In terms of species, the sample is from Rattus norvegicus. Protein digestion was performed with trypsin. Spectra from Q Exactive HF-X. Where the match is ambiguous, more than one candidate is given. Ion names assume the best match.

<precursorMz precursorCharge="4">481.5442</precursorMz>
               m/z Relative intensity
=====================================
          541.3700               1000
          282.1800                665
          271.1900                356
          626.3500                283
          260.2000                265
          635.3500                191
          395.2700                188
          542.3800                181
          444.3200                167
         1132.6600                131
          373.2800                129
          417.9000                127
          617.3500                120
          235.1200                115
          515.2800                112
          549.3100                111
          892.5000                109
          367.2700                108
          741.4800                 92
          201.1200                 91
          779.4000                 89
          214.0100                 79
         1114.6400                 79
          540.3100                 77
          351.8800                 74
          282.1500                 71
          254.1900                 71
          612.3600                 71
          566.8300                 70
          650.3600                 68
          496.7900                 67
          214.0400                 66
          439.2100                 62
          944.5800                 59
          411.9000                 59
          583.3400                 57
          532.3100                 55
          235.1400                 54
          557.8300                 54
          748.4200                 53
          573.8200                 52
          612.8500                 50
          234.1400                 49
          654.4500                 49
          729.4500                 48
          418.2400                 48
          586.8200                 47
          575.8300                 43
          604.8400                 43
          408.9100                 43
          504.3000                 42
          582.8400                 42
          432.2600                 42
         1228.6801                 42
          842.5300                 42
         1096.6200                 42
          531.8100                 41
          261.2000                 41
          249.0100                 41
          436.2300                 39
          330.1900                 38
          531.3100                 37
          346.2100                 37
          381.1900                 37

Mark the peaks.
260.20 y2 | 373.28 y3 | 444.32 y4 | 541.37 y5 | 271.19 y5²⁺ | 654.45 y6 | 741.48 y7 | 842.53 y8 | 235.12 b2 | 504.30 b4 | 201.12 b5³⁺ | 729.45 b6 | 635.35 b12²⁺ | 330.19 b3-H2O | 583.34 b5-H2O | 496.79 b9-H2O²⁺ | 532.31 b10-H2O²⁺ | 582.84 b11-H2O²⁺ | 626.35 b12-H2O²⁺ | 282.18 internal IPA

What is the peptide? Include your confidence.
HPIRPKPPSATSIPAILK [firm, 99%]

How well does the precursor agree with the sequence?
Theoretical m/z = 481.5439, thus error = +0.6 ppm.

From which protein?
Pre-mRNA-processing factor 19 (Prpf19, Q9JMJ4), residues 59 to 76.